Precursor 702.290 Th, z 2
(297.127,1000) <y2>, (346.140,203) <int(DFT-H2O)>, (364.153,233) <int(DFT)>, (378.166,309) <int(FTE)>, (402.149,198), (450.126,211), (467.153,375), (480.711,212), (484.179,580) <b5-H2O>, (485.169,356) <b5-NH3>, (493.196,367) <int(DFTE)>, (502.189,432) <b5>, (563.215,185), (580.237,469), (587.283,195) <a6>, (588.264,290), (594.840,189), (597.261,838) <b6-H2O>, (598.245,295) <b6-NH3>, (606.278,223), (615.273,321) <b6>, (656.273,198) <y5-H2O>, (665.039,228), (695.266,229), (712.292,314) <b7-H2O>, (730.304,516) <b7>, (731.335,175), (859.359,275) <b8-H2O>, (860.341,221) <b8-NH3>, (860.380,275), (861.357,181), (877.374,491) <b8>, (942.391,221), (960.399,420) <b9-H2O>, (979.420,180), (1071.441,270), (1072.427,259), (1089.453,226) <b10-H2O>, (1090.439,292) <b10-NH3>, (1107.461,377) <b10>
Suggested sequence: DNNGTIDFTEFM [0.90]
Modified residues: none; Molecular formula: C60H86N14O23S; Calculated monoisotopic mass: 1402.5711 Da; Explained intensity: 66%; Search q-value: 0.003; Specificity: one end was not made by the enzyme

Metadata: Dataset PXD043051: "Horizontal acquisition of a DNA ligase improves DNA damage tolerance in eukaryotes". Species: Adineta vaga. The sample: material: whole animal soluble protein extract. Digestion enzyme: trypsin. MS used: timsTOF Pro.